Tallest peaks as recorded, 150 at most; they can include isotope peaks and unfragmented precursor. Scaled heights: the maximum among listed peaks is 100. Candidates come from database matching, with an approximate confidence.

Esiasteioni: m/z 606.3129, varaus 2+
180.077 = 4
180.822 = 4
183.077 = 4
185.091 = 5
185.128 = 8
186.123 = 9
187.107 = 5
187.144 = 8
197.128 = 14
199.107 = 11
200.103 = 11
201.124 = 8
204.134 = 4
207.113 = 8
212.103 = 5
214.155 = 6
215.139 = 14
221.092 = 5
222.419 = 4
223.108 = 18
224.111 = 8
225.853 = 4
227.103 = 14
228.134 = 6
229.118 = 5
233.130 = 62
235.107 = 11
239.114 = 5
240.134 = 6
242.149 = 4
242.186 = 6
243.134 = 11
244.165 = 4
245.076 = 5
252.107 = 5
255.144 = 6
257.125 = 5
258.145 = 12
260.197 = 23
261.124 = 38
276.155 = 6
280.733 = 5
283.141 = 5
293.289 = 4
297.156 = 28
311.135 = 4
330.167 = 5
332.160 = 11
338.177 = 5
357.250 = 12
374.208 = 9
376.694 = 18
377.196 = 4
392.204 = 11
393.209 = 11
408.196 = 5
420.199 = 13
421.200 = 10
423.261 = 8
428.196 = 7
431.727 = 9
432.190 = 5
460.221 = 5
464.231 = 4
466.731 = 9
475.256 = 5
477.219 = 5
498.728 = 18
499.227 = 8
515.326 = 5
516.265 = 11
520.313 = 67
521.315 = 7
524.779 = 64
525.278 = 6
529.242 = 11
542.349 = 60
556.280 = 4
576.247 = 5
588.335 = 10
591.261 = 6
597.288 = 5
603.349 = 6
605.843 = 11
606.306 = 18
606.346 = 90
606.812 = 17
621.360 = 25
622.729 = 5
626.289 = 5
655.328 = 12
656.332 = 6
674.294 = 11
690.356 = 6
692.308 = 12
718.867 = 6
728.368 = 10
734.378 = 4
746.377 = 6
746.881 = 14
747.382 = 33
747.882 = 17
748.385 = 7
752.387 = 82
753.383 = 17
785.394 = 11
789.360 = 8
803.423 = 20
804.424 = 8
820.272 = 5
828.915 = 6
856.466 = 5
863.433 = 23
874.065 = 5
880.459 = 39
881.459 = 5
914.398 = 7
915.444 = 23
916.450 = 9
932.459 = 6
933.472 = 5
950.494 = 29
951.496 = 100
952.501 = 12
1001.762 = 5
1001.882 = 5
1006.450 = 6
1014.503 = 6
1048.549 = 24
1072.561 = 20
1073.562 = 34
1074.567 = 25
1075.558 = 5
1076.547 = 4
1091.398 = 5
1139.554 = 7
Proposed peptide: YPAQMTPYLK (confidence 99%)
Molecular formula: C57H86N12O15S; Share of listed intensity explained: 40%; Backbone bonds with an ion: 8 of 9; From protein: PAS domain-containing protein (CT2071, Q8KAT4); Species: Chlorobaculum tepidum
Explained peaks: 199.107: int TP, 200.103: int AQ, 233.130: a2, 242.186: y2-18, 260.197: y2, 261.124: b2, 297.156: int PAQ, 332.160: b3, 374.208: int PYL, 423.261: y3, 428.196: int PAQM, 431.727: y7-18(2+), 432.190: int AQMT, 460.221: b4, 475.256: int TPYL, 516.265: y9-17(2+), 520.313: y4, 521.315: y4+i, 524.779: y9(2+), 525.278: y9(2+)+i, 529.242: int PAQMT, 591.261: b5, 603.349: y5-18, 606.306: precursor(2+), 606.812: precursor(2+)+i, 621.360: y5, 674.294: b6-18, 692.308: b6, 789.360: b7, 863.433: y7-17, 880.459: y7, 881.459: y7+i, 951.496: y8, 952.501: y8+i, 1048.549: y9

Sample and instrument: The sample was obtained from Chlorobaculum tepidum TLS. Sample details: material: whole cell lysate; time: 40 hours post incubation. The peptides come from proteins digested with trypsin. Method used for fragmentation: HCD.